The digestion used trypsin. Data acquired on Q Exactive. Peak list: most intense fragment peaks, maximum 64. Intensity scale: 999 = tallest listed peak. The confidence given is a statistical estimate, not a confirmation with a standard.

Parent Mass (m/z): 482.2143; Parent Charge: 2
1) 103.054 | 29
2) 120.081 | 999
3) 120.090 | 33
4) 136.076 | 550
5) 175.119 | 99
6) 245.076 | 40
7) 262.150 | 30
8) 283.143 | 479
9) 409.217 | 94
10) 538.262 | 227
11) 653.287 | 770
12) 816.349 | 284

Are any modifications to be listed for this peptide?
None.

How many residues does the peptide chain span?
A total of 7 residues.

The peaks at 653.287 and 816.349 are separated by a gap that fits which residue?
The gap equals 163.062 and corresponds to tyrosine (Y), which has a residue mass of 163.063.

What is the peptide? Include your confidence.
* FYDEFSR (99%)

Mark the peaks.
ion	m/z
imm F	120.08
y5	653.29
imm Y	136.08
a2	283.14
y6	816.35
y4	538.26
y1	175.12
y3	409.22
int(DE)	245.08
y2	262.15

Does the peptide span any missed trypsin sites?
The peptide contains none.